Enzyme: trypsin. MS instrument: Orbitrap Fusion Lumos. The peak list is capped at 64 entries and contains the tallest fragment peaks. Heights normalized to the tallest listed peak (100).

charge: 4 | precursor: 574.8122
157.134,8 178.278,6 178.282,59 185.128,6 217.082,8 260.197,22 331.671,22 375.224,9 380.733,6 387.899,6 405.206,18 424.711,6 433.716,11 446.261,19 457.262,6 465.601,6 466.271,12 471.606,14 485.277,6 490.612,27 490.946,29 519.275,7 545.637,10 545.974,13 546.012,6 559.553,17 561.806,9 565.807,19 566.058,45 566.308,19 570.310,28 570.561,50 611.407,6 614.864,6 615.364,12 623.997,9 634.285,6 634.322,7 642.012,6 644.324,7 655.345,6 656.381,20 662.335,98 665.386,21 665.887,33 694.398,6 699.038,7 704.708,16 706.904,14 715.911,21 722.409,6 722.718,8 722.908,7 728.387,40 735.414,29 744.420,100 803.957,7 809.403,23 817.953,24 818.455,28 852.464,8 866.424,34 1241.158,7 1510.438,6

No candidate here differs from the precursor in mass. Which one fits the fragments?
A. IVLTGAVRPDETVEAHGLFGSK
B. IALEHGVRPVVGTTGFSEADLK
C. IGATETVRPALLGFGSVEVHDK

Final answer: B, IALEHGVRPVVGTTGFSEADLK.

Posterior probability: 99%
Labelled peaks: [(157.134, "a2"), (185.128, "b2"), (217.082, "SE internal"), (260.197, "y2"), (331.671, "y6^2"), (375.224, "y3"), (405.206, "y7^2"), (424.711, "y8-18^2"), (433.716, "y8^2"), (446.261, "y4"), (545.637, "b16^3"), (545.974, "b16^3 iso1"), (570.310, "precursor-18^4"), (570.561, "precursor-17^4"), (614.864, "b12^2"), (623.997, "y18^3"), (644.324, "y6-18"), (656.381, "b13-18^2"), (662.335, "y6"), (665.386, "b13^2"), (665.887, "b13^2 iso1"), (704.708, "y20^3"), (706.904, "b14-18^2"), (715.911, "b14^2"), (728.387, "y21^3"), (735.414, "b15-18^2"), (744.420, "b15^2"), (809.403, "y7"), (817.953, "b16^2"), (818.455, "b16^2 iso1"), (852.464, "b17-18^2"), (866.424, "y8")]